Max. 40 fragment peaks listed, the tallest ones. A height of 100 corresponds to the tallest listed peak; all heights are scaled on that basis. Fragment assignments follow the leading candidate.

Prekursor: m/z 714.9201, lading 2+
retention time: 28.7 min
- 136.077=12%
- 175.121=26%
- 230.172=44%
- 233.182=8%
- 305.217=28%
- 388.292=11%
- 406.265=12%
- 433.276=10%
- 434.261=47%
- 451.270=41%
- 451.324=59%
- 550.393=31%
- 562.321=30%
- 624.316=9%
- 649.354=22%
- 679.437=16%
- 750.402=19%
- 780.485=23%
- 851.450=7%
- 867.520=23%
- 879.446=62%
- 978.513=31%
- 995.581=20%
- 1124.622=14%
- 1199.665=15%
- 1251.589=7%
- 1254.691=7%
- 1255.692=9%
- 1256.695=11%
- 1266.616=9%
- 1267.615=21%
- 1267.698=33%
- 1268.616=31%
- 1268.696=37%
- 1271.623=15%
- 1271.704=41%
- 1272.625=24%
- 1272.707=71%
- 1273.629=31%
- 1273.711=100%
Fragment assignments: y1 +K[TMTpro] 451.32 | y2 +V 550.39 | y3 +E 679.44 | y4 +T 780.49 | y5 +S 867.52 | y6 +Q 995.58 | b1 +[TMTpro]-E 434.26 | b2 +Q 562.32 | b3 +S 649.35 | b4 +T 750.40 | b5 +E 879.45 | b6 +V 978.51 | a1 406.27 | a5 851.45 | whole tag 305.22
Peptide call: [TMTpro]-EQSTEVK[TMTpro]
Chance of being right: 99%
Theoretical neutral mass: 1427.8117 Da | Error: +9.8 ppm | Organism: Mus musculus | Order not shown by the fragments: none

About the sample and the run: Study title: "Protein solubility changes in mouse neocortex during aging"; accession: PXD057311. Derived from Mus musculus. The sample: run type: fraction series; material: neocortex; fraction: basic pH fraction 42. The proteins underwent trypsin digestion. Fragmentation: HCD; instrument: Orbitrap Exploris 480.